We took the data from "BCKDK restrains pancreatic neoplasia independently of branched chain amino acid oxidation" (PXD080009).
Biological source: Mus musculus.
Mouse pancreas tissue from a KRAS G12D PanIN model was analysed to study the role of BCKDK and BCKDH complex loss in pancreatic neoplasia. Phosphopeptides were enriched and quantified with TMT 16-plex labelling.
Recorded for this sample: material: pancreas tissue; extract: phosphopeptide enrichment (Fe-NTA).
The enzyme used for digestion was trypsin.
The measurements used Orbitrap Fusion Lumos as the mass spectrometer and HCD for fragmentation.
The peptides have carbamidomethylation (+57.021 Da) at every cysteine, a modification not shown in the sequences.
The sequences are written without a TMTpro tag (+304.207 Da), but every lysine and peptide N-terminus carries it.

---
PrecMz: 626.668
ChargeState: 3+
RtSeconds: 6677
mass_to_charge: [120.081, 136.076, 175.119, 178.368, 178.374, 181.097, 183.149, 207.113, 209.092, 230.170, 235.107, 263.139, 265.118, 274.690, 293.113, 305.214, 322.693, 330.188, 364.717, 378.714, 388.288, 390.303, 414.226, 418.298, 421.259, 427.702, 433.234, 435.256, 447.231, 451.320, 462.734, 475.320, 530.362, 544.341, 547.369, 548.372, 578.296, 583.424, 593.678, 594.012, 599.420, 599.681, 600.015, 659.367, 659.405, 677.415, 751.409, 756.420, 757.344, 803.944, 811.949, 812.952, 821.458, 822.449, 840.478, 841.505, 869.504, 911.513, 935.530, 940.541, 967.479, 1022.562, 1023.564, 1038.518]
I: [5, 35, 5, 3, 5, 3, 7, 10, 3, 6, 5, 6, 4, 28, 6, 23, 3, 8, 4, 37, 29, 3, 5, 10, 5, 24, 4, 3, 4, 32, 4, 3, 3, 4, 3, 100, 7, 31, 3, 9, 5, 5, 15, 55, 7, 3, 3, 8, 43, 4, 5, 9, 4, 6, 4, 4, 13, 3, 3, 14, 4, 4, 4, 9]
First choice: IGS[Phospho]DPLAYEPK [high]
Cleavages seen: 8 of 10; Species: Mus musculus; Stretches of unproven order: S3-D4, P5-L6
Assignments:
* 548.372 = y2
* 659.367 = b4-H3PO4
* 757.344 = b4
* 136.076 = immonium Y
* 451.320 = y1
* 274.690 = y2^2+
* 305.214 = tag ion
* 940.541 = b7-H3PO4
* 869.504 = b6-H3PO4
* 207.113 = internal AY-CO
* 418.298 = b1
* 594.012 = precursor-H3PO4^3+
* 1038.518 = b7
* 756.420 = b5-H3PO4
* 659.405 = y3-H2O
* 293.113 = internal YE
* 235.107 = internal AY
* 265.118 = internal YE-CO
* 967.479 = b6
* 840.478 = y4
* 544.341 = b3-H3PO4
* 677.415 = y3
* 390.303 = a1
* 475.320 = b2
* 911.513 = y5
* 530.362 = y2-H2O